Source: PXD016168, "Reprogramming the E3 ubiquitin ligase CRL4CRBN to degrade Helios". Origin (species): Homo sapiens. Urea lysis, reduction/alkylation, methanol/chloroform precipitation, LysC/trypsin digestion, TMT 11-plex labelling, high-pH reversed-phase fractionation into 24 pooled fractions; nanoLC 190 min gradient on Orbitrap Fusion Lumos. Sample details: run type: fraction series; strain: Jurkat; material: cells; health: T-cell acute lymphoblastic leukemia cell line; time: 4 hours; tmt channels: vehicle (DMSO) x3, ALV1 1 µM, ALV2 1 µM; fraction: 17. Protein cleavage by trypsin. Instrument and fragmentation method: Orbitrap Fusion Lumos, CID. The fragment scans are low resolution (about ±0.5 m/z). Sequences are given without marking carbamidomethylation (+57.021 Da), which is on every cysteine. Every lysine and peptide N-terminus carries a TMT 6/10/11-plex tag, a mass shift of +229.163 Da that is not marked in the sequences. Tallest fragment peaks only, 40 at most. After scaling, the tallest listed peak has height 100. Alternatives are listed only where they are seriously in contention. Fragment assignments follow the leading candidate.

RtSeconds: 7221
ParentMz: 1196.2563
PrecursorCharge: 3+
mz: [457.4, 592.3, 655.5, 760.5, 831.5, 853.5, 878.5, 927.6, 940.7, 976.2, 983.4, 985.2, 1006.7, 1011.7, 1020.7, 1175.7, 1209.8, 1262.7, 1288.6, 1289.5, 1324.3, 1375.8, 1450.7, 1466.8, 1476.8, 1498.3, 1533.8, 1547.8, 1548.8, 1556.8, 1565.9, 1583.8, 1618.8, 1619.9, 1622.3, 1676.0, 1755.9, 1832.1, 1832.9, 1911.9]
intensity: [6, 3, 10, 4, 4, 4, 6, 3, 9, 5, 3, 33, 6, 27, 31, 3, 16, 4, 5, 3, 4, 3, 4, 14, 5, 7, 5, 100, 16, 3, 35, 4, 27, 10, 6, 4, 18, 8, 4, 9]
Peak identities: 457.4 (b2) | 592.3 (y6) | 655.5 (b4) | 853.5 (b6) | 878.5 (y16(2+)) | 940.7 (b7) | 976.2 (b18-H2O(2+)) | 985.2 (b18(2+)) | 1020.7 (y19(2+) or b19(2+)) | 1209.8 (b10) | 1262.7 (y11) | 1288.6 (y25(2+)) | 1324.3 (y26(2+)) | 1450.7 (y13) | 1466.8 (y29(2+)) | 1476.8 (b13) | 1498.3 (b27(2+)) | 1533.8 (b28(2+)) | 1547.8 (y14) | 1548.8 (y14+i) | 1556.8 (y31-H2O(2+)) | 1565.9 (y31(2+)) | 1618.8 (y15) | 1622.3 (y32(2+)) | 1676.0 (b15) | 1755.9 (y16) | 1832.1 (b17) | 1832.9 (b17+i) | 1911.9 (y18)
Candidates, best first:
#1 NLPTPTSAPTPGLAQGVHAPSTCSYMEATASSR (99%)
Formula: C149[13C]4H245N42[15N]O52S2
Calculated monoisotopic mass: 3585.7395 Da
Bond coverage: 16 of 32
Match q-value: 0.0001
Protein's organism: Homo sapiens
Neutral mass: 3585.747 Da
Order not shown by the fragments: P3-T4, P5-T6, P9-T10, P11-L13, A14-Q15, G16-V17, S21-T22, C23-E27, T29-R33